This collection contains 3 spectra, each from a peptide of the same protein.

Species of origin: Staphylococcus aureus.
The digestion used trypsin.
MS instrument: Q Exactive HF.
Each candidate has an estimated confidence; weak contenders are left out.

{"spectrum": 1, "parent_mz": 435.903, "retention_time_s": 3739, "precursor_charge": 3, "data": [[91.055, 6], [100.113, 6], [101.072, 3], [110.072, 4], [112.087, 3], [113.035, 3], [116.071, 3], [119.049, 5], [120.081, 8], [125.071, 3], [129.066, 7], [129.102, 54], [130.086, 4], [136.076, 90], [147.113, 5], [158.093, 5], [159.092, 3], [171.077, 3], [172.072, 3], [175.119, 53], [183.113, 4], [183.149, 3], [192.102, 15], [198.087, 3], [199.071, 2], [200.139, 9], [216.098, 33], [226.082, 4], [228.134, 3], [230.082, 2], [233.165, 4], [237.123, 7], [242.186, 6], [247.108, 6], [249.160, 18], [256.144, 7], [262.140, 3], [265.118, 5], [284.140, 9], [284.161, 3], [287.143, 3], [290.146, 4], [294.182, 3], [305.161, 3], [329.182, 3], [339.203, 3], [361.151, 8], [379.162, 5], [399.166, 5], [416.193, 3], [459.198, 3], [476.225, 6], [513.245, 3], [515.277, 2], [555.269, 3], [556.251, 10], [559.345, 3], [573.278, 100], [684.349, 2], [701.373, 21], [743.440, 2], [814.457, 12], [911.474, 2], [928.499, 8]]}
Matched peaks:
175.119 y1 +R
290.146 y2 +D
476.225 y3 +W
573.278 y4 +P
287.143 y4^2+
701.373 y5 +K
814.457 y6 +L
928.499 y7 +N
515.277 y8^2+ +T
158.093 y1-NH3
459.198 y3-NH3
555.269 y4-H2O
556.251 y4-NH3
684.349 y5-NH3
911.474 y7-NH3
249.160 a2
198.087 internal-TN-H2O
200.139 internal-NL-CO
216.098 internal-TN
228.134 internal-NL
237.123 internal-YT-CO
242.186 internal-LK
247.108 internal-YT-H2O
256.144 internal-PW-CO
265.118 internal-YT
284.140 internal-PW
329.182 internal-TNL
361.151 internal-YTN-H2O
379.162 internal-YTN
399.166 internal-PWD
112.087 immonium R-NH3
136.076 immonium Y
159.092 immonium W
Shortlist:
* IYTNLKPWDR - 0.99

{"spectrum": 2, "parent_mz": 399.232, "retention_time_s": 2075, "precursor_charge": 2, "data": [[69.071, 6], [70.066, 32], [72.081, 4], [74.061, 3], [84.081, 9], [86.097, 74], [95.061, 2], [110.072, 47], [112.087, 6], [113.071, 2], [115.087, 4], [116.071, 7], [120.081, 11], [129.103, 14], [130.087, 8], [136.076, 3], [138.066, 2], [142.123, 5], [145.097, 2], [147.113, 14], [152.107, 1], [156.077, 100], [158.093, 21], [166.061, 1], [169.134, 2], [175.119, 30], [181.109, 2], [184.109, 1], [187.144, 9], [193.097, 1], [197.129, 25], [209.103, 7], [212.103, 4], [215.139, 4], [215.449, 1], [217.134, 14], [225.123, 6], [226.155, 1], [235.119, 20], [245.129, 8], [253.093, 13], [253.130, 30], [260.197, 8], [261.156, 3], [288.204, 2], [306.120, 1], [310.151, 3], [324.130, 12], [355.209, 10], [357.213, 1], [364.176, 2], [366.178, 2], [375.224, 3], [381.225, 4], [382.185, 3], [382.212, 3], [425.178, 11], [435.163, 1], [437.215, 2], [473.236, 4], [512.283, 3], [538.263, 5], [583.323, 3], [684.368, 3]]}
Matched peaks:
147.113 y1 +K
260.197 y2 +I
375.224 y3 +D
512.283 y4 +H
583.323 y5 +A
684.368 y6 +T
215.139 b2 +IT
538.263 b5 +AHD
129.103 y1-H2O
130.087 y1-NH3
357.213 y3-H2O
197.129 b2-H2O
187.144 a2
310.151 internal-TAH
324.130 internal-AHD
366.178 internal-HDI
425.178 internal-TAHD
437.215 internal-AHDI
74.061 immonium T
84.081 immonium K-NH3
86.097 immonium L/I
110.072 immonium H
Shortlist:
* ITAHDIK - 0.90

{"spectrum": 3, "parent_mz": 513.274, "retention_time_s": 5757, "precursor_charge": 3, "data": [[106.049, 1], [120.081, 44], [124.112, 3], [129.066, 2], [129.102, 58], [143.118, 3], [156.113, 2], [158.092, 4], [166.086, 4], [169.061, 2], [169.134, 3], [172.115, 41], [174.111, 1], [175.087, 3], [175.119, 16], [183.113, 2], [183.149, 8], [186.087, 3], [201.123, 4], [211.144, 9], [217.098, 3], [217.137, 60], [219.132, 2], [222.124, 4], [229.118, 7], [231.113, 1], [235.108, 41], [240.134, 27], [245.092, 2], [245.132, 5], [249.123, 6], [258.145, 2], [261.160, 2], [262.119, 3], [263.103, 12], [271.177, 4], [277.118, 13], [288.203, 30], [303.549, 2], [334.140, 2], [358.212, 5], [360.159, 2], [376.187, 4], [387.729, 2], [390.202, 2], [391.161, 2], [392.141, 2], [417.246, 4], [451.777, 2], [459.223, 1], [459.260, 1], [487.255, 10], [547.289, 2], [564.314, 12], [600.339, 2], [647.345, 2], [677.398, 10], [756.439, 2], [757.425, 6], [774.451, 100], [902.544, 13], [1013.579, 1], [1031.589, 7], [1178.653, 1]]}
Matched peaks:
175.119 y1 +R
288.203 y2 +I
417.246 y3 +E
564.314 y4 +F
677.398 y5 +L
774.451 y6 +P
387.729 y6^2+
902.544 y7 +K
451.777 y7^2+
1031.589 y8 +E
1178.653 y9 +F
647.345 y10^2+ +D
245.132 b2 +ML
360.159 b3 +D
158.092 y1-NH3
271.177 y2-NH3
547.289 y4-NH3
756.439 y6-H2O
757.425 y6-NH3
1013.579 y8-H2O
217.137 a2
183.149 internal-PL-CO
201.123 internal-LD-CO
211.144 internal-PL
229.118 internal-LD
235.108 internal-DF-CO
240.134 internal-EK-H2O
249.123 internal-FE-CO
258.145 internal-EK
261.160 internal-LF
263.103 internal-DF
277.118 internal-FE
358.212 internal-PLF
376.187 internal-LDF
390.202 internal-LFE
487.255 internal-PLFE
600.339 internal-PLFEI
120.081 immonium F
Shortlist:
* MLDFEKPLFEIR - 0.99

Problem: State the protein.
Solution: Acetyl-coenzyme A carboxylase carboxyl transferase subunit alpha (accA, Q99TG3).

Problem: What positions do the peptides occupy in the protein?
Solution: MLDFEKPLFEIR (1-12), IYTNLKPWDR (47-56), ITAHDIK (246-252).

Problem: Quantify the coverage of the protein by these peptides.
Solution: 29 of 314 residues; coverage 9%.